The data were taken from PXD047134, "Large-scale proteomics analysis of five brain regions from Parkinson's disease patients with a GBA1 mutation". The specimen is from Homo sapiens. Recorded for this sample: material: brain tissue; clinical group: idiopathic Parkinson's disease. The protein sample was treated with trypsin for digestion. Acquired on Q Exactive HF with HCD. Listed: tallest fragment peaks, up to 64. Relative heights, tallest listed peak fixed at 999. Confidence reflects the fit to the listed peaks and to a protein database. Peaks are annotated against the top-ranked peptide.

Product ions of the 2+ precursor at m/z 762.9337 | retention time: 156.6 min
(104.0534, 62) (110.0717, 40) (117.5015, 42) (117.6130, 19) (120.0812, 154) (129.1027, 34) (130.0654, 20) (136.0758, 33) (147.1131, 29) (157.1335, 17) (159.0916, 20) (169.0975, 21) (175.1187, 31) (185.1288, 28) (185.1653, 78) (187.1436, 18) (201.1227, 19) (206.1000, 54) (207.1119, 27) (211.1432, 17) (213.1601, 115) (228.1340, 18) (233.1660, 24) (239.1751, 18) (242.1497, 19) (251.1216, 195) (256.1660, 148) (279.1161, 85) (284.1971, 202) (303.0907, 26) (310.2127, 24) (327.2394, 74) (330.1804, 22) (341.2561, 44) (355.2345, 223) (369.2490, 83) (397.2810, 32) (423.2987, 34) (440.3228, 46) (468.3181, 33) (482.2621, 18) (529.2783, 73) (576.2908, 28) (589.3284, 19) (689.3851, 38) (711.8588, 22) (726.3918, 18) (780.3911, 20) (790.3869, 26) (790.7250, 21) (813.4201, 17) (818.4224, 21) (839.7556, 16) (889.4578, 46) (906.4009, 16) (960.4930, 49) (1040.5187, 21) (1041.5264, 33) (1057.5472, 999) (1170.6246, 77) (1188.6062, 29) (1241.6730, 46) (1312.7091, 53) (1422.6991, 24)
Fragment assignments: y1 175.1187, y5 576.2908, y6 689.3851, y7 818.4224, y8 889.4578, y9 960.4930, y10 1057.5472, y10^2 529.2783, y11 1170.6246, y12 1241.6730, y13 1312.7091, b2 213.1601, b3 284.1971, b4 355.2345, b5 468.3181, y10-NH3 1040.5187, a2 185.1653, a4 327.2394, a5 440.3228, int LA-CO 157.1335, int PA 169.0975, int LA 185.1288, int LP 211.1432, int VQ 228.1340, int LAA 256.1660, int LAAL 369.2490, int PAAEL 482.2621
Putative peptide: VLAALPAAELVQACR (secure)
Molecular formula: C67H117N19O19S; Calculated mass: 1523.8494 Da; Share of listed intensity explained: 66%; Bonds covered: 10 of 14